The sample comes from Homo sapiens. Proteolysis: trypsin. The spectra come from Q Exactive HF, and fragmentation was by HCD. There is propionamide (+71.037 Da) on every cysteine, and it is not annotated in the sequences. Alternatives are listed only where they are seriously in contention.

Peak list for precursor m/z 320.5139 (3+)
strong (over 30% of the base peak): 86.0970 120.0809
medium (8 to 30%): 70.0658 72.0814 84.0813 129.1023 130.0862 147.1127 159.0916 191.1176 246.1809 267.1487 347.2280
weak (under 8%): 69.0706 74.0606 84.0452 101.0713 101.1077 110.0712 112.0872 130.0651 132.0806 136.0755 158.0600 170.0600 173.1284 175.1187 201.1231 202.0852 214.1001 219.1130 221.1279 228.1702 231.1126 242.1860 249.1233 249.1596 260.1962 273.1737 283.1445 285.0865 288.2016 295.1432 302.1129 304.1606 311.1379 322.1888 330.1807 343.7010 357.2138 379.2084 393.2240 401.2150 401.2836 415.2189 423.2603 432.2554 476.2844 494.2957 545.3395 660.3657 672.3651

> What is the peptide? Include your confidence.
IWDLKER
Posterior probability: 0.99

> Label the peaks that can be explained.
86.0970 is imm. L/I, 84.0813 is imm. K-NH3, 159.0916 is imm. W, 175.1187 is y1, 432.2554 is y3, 304.1606 is y2, 660.3657 is y5, 545.3395 is y4, 273.1737 is y4(2+), 84.0452 is imm. E-H2O, 112.0872 is imm. R-NH3, 101.1077 is imm. K, 357.2138 is int(DLK)

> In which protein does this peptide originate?
Pre-mRNA-processing factor 19 (PRPF19, Q9UMS4), residues 376 to 382.

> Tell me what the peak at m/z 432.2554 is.
m/z 432.2554 is y3: the last 3 residues (KER), charge 1+.

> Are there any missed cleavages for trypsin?
Cleavage was missed after K5, for a total of 1.

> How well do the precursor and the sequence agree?
Theory gives m/z 320.5151; the error is then -3.9 ppm.